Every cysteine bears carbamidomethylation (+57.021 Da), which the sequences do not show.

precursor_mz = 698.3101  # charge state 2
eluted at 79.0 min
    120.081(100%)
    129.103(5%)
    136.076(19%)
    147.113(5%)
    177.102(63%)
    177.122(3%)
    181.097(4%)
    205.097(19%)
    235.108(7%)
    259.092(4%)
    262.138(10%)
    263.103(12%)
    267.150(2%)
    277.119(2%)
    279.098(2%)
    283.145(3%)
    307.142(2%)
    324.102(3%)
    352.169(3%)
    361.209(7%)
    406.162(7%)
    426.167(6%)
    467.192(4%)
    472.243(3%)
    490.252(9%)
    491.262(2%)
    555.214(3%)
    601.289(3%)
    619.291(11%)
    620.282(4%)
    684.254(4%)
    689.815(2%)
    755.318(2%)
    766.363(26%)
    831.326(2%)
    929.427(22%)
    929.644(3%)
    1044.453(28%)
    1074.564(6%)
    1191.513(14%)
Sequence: GFFDYFEEVDK [99%]
PTMs: none | Error: +1.9 ppm | Matched intensity: 90% | Cleavages seen: 9 of 10 | From protein: DNA, SC102 (AO090102000599, Q2U9Z9) | Residues: 527-537 | Protein's organism: Aspergillus oryzae
Labelled peaks: imm. F = 120.08; y1-H2O = 129.10; imm. Y = 136.08; y1 = 147.11; a2 = 177.10; b2 = 205.10; internal FD-CO = 235.11; internal EE = 259.09; y2 = 262.14; internal FD = 263.10; internal FE = 277.12; internal DY = 279.10; b3 = 352.17; y3 = 361.21; internal FEE = 406.16; internal FDY = 426.17; b4 = 467.19; y4-H2O = 472.24; y4 = 490.25; internal DYFE = 555.21; y5-H2O = 601.29; y5 = 619.29; y6 = 766.36; y7 = 929.43; y8 = 1044.45; y9 = 1191.51

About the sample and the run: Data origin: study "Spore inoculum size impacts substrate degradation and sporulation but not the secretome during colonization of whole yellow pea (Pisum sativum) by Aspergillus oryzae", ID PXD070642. The study covers Lathyrus oleraceus and Aspergillus oryzae RIB40. Conditions of this sample: material: aqueous extract of colonized pea; time: 7 days; medium: whole yellow pea (solid-state fermentation). The protease used was trypsin. Which instrument? Orbitrap Exploris 480.